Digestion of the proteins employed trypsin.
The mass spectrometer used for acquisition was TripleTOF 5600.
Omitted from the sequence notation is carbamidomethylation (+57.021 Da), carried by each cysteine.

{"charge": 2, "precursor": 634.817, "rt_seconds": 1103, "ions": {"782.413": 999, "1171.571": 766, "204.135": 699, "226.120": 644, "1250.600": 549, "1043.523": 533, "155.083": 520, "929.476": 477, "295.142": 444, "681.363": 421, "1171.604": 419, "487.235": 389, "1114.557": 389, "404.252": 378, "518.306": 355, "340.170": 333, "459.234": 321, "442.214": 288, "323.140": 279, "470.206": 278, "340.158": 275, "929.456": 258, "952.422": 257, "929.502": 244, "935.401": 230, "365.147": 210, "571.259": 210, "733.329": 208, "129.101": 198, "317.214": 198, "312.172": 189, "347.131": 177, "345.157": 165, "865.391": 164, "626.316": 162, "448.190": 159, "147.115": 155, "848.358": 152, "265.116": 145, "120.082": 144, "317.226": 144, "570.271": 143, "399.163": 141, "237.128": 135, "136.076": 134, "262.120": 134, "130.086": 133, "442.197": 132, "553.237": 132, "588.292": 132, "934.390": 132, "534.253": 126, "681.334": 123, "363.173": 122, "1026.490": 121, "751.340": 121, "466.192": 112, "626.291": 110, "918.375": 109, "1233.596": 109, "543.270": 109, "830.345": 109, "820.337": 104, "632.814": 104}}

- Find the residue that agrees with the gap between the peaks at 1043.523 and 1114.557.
  They sit 71.034 apart, and that matches alanine (A) (residue mass 71.037).

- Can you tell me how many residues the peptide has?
  Length: 12 residues.

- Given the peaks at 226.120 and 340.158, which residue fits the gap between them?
  Gap of 114.038 observed, consistent with residue mass 114.043 for asparagine (N).

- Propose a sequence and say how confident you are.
  PGANFTYNSIGK
Est. probability: 99%

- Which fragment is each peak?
  120.082 -> immonium F, 130.086 -> y(1)-NH3+, 136.076 -> immonium Y, 147.115 -> y(1)+, 155.083 -> b(2)+, 204.135 -> y(2)+, 226.120 -> b(3)+, 262.120 -> NF internal, 317.214 -> y(3)+, 323.140 -> b(4)-NH3+, 340.158 -> b(4)+, 365.147 -> YNS internal, 404.252 -> y(4)+, 459.234 -> a(5)+, 470.206 -> b(5)-NH3+, 487.235 -> b(5)+, 518.306 -> y(5)+, 570.271 -> b(6)-H2O+, 571.259 -> b(6)-NH3+, 588.292 -> b(6)+, 626.316 -> p-NH3++, 681.363 -> y(6)+, 733.329 -> b(7)-H2O+, 751.340 -> b(7)+, 782.413 -> y(7)+, 848.358 -> b(8)-NH3+, 865.391 -> b(8)+, 929.476 -> y(8)+, 935.401 -> b(9)-NH3+, 952.422 -> b(9)+, 1026.490 -> y(9)-NH3+, 1043.523 -> y(9)+, 1114.557 -> y(10)+, 1171.571 -> y(11)+

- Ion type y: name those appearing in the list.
  y1, y2, y3, y4, y5, y6, y7, y8, y9, y10 and y11.

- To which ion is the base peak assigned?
  m/z 782.413 corresponds to y(7)+, i.e. the last 7 residues (TYNSIGK), charge 1+.

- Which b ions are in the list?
  b2, b3, b4, b5, b6, b7, b8 and b9.